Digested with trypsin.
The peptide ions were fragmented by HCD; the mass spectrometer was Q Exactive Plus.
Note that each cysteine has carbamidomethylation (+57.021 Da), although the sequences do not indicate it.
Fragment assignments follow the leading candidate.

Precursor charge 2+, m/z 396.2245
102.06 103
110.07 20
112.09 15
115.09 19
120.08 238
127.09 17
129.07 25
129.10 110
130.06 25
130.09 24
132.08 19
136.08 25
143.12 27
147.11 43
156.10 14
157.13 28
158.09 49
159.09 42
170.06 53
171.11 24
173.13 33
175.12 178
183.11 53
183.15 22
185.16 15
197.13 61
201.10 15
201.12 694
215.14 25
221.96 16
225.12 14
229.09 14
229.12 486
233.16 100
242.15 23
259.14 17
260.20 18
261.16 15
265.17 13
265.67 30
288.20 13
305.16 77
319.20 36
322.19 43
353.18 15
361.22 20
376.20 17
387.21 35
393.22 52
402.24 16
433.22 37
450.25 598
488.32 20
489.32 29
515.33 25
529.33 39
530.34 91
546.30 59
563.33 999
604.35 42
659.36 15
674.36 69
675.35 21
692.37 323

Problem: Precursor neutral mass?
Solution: M = (m/z − 1.00728) × 2 = 790.434 Da.

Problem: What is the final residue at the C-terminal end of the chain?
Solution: R = arginine.

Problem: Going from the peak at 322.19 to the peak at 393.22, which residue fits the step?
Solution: Difference 71.03, in line with alanine (A) (residue mass 71.04).

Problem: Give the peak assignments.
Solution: 175.12 is y1, 322.19 is y2, 393.22 is y3, 450.25 is y4, 563.33 is y5, 692.37 is y6, 229.12 is b2, 158.09 is y1-NH3, 305.16 is y2-NH3, 376.20 is y3-NH3, 433.22 is y4-NH3, 546.30 is y5-NH3, 674.36 is y6-H2O, 201.12 is a2, 129.07 is internal GA, 143.12 is internal IG-CO, 171.11 is internal IG, 242.15 is internal IGA, 102.06 is E immonium, 112.09 is R-NH3 immonium, 120.08 is F immonium

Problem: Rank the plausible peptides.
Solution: VEIGAFR
ID confidence: 99%
Other contenders: -

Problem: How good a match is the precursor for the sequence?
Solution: Calculated m/z 396.2241 implies an error of +0.9 ppm.

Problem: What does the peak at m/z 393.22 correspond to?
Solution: The ion at m/z 393.22 is y3, corresponding to the last 3 residues (AFR), charge 1+.

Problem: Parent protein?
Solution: MPN domain-containing protein (AXG93_2515s1370, A0A176W5B3), residues 206 to 212 (other genes whose proteins hold it: 1).

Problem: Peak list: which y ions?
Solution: y1, y2, y3, y4, y5 and y6.